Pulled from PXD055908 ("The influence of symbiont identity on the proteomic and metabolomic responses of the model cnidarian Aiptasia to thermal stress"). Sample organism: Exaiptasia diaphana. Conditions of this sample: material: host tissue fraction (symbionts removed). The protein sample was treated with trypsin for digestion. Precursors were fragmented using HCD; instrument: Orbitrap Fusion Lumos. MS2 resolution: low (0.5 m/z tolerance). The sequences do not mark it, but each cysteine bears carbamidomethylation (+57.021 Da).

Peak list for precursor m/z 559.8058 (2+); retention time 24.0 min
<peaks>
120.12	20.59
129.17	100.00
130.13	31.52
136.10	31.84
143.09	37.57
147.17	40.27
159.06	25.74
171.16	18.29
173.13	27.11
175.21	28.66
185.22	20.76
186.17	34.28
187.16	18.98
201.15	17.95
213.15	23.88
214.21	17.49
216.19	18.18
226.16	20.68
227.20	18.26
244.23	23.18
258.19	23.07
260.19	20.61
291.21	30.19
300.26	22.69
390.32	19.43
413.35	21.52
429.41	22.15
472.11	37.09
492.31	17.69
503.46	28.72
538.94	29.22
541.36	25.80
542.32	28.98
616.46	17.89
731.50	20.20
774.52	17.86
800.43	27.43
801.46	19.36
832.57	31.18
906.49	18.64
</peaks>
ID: TGQTDILVSGK
Conf.: 0.99
Elemental formula: C47H83N13O18
Bond coverage: 7 of 10
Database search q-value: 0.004
Protein's organism: Exaiptasia diaphana
Observed mass: 1117.597 Da
Order taken from the database: T1-G2, D5-I6, S9-G10
What each peak is: 129.17 [y1-H2O+], 147.17 [y1+], 159.06 [b2+], 186.17 [y2-H2O+], 291.21 [y3+], 390.32 [y4+], 503.46 [y5+], 616.46 [y6+ or b6+], 731.50 [y7+], 832.57 [y8+]